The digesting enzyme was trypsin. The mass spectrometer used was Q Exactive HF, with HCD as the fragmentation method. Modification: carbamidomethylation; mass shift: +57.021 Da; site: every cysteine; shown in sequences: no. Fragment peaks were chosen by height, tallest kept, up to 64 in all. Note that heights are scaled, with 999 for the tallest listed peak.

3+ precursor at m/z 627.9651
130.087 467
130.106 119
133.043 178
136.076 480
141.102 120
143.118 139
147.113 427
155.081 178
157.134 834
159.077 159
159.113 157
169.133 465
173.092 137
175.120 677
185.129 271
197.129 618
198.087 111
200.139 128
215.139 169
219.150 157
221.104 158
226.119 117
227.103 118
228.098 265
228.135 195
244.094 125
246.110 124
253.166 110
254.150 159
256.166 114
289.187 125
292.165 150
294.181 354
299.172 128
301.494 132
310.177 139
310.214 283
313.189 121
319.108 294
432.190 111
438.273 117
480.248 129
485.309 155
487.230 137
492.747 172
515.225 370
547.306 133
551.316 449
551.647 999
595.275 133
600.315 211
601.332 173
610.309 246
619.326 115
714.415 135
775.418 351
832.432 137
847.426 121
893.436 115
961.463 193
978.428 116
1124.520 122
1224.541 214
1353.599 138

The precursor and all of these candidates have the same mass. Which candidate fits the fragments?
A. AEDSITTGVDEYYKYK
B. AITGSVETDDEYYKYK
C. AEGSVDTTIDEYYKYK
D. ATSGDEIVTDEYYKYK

Chosen: B (AITGSVETDDEYYKYK).

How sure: confident, 99%
Peak labels: 130.087 -> y1-17 | 136.076 -> Y immonium | 147.113 -> y1 | 157.134 -> a2 | 185.129 -> b2 | 228.098 -> internal-TGS-18 | 246.110 -> internal-TGS | 292.165 -> y2-18 | 310.177 -> y2 | 438.273 -> y3 | 601.332 -> y4 | 893.436 -> y6 | 1224.541 -> y9 | 1353.599 -> y10